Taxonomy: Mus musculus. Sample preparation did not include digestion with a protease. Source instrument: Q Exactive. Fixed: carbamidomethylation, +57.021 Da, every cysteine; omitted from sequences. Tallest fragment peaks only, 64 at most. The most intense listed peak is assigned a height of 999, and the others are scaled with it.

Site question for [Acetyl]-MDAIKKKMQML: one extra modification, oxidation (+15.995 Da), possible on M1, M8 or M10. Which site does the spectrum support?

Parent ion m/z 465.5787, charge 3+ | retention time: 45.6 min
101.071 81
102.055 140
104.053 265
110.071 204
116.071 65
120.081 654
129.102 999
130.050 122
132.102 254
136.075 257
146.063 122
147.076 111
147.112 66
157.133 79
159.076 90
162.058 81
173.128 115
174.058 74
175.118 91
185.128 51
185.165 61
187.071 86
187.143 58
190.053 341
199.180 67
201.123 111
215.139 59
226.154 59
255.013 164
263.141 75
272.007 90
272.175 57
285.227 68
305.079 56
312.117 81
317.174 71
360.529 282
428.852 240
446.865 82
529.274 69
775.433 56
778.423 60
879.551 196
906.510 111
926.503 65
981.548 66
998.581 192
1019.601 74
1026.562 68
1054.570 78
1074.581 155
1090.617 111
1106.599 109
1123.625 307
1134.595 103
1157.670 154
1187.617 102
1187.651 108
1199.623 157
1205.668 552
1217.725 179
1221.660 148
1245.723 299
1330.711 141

The answer is M1, corresponding to [Acetyl]-M[Oxidation]DAIKKKMQML. The signal assigned to b1+ at 190.053, y7+ at 906.510 and y10+ at 1205.668 is compatible with M1 and not with M8. Judged by b1+ at 190.053, y7+ at 906.510 and y10+ at 1205.668, the fit is to M1 and not to M10.

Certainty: very strong, 99%
Annotated peaks: Imm-Q at 101.071, Imm-M at 104.053, y1+ at 132.102, a1+ at 162.058, b1+ at 190.053, y2+ at 263.141, b2+ at 305.079, b3-CH4SO+ at 312.117, y6+ at 778.423, y7+ at 906.510, y8+ at 1019.601, y10-H2O+ at 1187.651, b10-CH4SO+ at 1199.623, y10+ at 1205.668